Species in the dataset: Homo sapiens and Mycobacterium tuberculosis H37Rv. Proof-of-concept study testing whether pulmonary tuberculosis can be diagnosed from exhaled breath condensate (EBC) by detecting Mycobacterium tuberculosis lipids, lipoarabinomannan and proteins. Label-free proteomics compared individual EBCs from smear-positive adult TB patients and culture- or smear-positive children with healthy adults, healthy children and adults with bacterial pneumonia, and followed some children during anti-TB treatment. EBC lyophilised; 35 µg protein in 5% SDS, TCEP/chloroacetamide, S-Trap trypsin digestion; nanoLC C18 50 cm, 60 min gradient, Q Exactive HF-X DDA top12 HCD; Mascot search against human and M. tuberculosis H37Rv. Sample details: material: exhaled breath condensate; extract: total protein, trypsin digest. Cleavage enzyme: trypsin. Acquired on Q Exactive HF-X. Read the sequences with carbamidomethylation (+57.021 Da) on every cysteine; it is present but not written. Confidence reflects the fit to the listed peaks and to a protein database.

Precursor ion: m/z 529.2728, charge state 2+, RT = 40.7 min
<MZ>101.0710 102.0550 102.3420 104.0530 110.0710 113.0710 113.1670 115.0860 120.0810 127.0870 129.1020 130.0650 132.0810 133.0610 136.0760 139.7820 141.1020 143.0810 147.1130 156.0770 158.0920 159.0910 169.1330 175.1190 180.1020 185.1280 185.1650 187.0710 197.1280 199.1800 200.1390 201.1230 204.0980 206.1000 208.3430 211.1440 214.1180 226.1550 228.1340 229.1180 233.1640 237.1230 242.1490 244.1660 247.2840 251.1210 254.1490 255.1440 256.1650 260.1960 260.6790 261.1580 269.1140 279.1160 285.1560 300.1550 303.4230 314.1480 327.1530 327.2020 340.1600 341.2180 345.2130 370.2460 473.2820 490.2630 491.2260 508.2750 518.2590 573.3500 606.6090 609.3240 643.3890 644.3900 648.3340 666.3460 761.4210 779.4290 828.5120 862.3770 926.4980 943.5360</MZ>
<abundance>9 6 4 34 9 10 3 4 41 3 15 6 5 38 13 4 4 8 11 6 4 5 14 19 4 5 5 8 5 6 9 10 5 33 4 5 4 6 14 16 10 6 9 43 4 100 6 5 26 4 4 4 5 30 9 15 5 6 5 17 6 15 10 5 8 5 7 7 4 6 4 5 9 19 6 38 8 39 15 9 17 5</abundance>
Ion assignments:
| m/z | ion |
|---|---|
| 251.1210 | a2+ |
| 244.1660 | y2+ |
| 120.0810 | Imm-F |
| 779.4290 | y7+ |
| 666.3460 | y6+ |
| 104.0530 | Imm-M |
| 279.1160 | b2+ |
| 327.2020 | y3-H2O+ |
| 926.4980 | y8+ |
| 129.1020 | y1-H2O+ |
| 136.0760 | Imm-Y |
| 147.1130 | y1+ |
| 233.1640 | internal FL-CO |
| 345.2130 | y3+ |
| 761.4210 | y7-H2O+ |
| 508.2750 | y4+ |
| 648.3340 | y6-H2O+ |
| 226.1550 | y2-H2O+ |
| 609.3240 | y5+ |
| 490.2630 | y4-H2O+ |
| 261.1580 | internal FL |
Best hit: MFLGTYTPK
Confidence: secure
Next best: none close
Mods: none
Molecular formula: C50H76N10O13S
Theoretical neutral mass: 1056.5314 Da
Explained intensity: 47%
Bonds covered: 8 of 8
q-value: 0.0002
Protein match: Transcriptional regulator MraZ (mraZ, P9WJN9)
Protein's organism: Mycobacterium tuberculosis
Measured neutral mass: 1056.531 Da
Order taken from the database: none